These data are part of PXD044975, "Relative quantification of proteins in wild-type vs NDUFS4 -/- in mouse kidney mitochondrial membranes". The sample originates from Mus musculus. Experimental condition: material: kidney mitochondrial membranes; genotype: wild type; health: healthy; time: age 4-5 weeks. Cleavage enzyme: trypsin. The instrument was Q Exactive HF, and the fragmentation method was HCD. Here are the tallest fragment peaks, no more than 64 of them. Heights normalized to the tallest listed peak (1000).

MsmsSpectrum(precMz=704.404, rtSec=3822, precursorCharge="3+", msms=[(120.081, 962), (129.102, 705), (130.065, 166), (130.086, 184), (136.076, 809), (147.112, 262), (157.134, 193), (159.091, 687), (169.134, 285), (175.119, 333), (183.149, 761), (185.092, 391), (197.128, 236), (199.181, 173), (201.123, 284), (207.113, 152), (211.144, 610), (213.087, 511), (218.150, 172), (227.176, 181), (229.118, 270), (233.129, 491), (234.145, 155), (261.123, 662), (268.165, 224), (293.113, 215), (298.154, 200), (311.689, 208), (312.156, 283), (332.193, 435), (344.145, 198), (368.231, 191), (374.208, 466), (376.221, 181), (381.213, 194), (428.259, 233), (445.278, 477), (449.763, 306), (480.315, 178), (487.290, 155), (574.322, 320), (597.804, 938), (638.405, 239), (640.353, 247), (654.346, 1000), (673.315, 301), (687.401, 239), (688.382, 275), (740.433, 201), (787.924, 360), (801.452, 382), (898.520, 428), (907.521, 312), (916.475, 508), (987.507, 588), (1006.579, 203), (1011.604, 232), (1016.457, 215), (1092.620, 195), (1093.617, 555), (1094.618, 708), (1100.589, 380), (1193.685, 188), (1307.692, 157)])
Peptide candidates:
* WKLPIPYILADNLELNAK (firm, 99%)
Modified residues: none
Monoisotopic mass: 2110.1827 Da
Backbone bonds with an ion: 14 of 17
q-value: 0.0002
Fragment annotation:
147.112 y(1)
218.150 y(2)
332.193 y(3)
445.278 y(4)
574.322 y(5)
687.401 y(6)
801.452 y(7)
916.475 y(8)
987.507 y(9)
1100.589 y(10)
428.259 b(3)
638.405 b(5)
368.231 b(6)(2+)
898.520 b(7)
449.763 b(7)(2+)
1011.604 b(8)
129.102 y(1)-18
130.086 y(1)-17
201.123 y(2)-17
298.154 b(2)-17
374.208 int(IPY)
487.290 int(IPYI)
136.076 immonium Y
159.091 immonium W